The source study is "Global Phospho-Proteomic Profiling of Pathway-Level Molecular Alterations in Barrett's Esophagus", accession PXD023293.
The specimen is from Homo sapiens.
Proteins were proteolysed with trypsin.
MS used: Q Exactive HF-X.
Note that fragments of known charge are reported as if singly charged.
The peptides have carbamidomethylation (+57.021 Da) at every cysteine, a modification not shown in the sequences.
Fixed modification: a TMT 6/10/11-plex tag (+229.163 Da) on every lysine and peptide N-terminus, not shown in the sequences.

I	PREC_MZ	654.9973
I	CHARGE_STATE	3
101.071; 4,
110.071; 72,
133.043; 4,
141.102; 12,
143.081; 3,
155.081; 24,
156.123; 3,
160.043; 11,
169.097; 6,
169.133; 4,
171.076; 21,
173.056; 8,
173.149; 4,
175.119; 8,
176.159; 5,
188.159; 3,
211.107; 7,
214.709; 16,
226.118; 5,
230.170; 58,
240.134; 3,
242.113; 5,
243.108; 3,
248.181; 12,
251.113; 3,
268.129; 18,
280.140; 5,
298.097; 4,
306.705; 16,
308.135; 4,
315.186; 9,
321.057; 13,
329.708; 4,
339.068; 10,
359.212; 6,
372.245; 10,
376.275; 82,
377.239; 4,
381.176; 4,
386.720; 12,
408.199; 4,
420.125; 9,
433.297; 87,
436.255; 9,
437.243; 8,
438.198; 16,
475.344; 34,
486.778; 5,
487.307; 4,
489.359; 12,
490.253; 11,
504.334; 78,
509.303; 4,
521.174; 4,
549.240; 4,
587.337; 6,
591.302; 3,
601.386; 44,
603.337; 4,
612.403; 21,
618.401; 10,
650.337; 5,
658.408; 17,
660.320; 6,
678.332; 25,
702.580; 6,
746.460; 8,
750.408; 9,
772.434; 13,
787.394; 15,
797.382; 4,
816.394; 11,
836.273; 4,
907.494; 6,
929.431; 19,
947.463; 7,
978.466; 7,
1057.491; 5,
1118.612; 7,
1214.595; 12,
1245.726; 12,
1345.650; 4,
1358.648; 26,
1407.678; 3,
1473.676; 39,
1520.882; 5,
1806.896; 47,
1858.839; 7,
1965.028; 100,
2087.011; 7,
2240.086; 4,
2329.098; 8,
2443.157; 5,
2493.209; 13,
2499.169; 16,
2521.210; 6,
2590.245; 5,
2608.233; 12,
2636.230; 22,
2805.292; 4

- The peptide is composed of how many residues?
  12 residues.

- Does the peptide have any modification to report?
  No, there is none to report.

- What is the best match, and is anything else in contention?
  METSHNQCQELK
Est. probability: 98%
Close rivals: none

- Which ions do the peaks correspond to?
  y1 +K at 376.275 | y2 +L at 489.359 | y3 +E at 618.401 | y4 +Q at 746.460 | b2 +ME at 490.253 | b3 +T at 591.302 | b4 +S at 678.332 | b5++ +H at 408.199 | b6 +N at 929.431 | b7 +Q at 1057.491 | b4-H2O at 660.320 | b5-H2O at 797.382 | a4 at 650.337 | imm Q at 101.071 | imm H at 110.071 | imm C(cam) at 133.043 | intact tag at 230.170